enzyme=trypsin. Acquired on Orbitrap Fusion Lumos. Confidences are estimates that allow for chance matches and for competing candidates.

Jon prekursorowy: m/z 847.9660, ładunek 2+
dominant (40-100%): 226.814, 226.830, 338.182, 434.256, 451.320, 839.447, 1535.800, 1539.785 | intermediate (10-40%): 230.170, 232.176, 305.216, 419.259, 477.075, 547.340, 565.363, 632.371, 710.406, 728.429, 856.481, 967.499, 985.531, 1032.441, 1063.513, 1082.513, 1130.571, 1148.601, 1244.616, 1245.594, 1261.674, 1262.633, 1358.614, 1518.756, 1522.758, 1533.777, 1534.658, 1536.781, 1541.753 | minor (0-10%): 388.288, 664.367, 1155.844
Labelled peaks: 305.216 -> cleaved tag; 434.256 -> b1; 451.320 -> y1; 547.340 -> b2; 565.363 -> y2; 710.406 -> b3; 728.429 -> y3; 839.447 -> b4; 856.481 -> y4; 967.499 -> b5; 985.531 -> y5; 1130.571 -> b6; 1148.601 -> y6; 1244.616 -> b7; 1261.674 -> y7
Putative IDs:
1. [+304.2071]-ELYEQYNK[+304.2071] (very strong, 99%)
Chemical formula: C65[13C]14H121N13[15N]4O23 | Calculated monoisotopic mass: 1693.9172 Da | Explained intensity: 37% | Bonds covered: 7 of 7 | Neutral mass: 1693.917 Da